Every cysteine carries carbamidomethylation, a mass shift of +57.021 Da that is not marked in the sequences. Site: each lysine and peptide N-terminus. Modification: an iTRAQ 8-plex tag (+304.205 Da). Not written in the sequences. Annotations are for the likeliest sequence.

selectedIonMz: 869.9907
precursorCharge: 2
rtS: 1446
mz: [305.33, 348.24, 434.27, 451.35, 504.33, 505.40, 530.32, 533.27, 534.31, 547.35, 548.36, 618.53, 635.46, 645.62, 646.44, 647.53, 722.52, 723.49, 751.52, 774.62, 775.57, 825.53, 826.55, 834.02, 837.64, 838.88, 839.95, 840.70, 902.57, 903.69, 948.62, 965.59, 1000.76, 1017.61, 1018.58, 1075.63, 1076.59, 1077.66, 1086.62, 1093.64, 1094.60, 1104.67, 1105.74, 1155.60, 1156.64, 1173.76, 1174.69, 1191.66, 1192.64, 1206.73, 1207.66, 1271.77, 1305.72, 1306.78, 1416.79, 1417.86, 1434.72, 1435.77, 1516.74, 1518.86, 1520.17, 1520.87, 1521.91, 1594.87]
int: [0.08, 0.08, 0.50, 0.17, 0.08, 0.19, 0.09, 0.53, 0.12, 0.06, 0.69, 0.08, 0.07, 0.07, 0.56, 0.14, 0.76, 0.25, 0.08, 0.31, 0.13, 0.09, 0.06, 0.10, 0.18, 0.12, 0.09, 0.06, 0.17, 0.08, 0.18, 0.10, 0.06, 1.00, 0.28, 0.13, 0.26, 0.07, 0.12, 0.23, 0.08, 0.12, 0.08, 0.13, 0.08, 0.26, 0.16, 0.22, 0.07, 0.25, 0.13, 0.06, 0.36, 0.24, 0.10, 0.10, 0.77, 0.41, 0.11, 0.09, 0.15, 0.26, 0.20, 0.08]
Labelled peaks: 451.35 y_1 | 548.36 y_2 | 635.46 y_3 | 722.52 y_4 | 837.64 y_5 | 965.59 y_6 | 1093.64 y_7 | 547.35 y_7²⁺ | 1206.73 y_8 | 1305.72 y_9 | 434.27 b_1 | 533.27 b_2 | 646.44 b_3 | 774.62 b_4 | 902.57 b_5 | 1017.61 b_6 | 1104.67 b_7 | 1191.66 b_8 | 530.32 y_2-H2O | 948.62 y_6-NH3 | 1075.63 y_7-H2O | 1000.76 b_6-NH3 | 1086.62 b_7-H2O | 1271.77 b_9-NH3 | 505.40 a_2 | 618.53 a_3 | 1076.59 y_7-NH3 or a_7 | 534.31 b_2 M+1 | 647.53 b_3 M+1 | 723.49 y_4 M+1 | 775.57 b_4 M+1 | 903.69 b_5 M+1 | 1018.58 b_6 M+1 | 1094.60 y_7 M+1 | 1105.74 b_7 M+1 | 1192.64 b_8 M+1 | 1207.66 y_8 M+1 | 1306.78 y_9 M+1
Possible peptides:
* EVIQQDSSPK [99%]
Precursor error: -3.1 ppm
Intensity explained: 70%
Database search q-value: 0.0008
Protein match: Protein piccolo (Pclo, Q9JKS6)
Position in protein: 224-233

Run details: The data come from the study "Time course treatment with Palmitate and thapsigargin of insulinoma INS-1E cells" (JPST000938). Sample source (organism): Rattus rattus. The sample: material: INS-1E insulinoma cells; strain: INS-1E. Peptides were produced with trypsin as the protease. Spectra from LTQ Orbitrap Velos, fragmentation method CID. Fragments were measured at unit resolution, so match them within 0.5 m/z.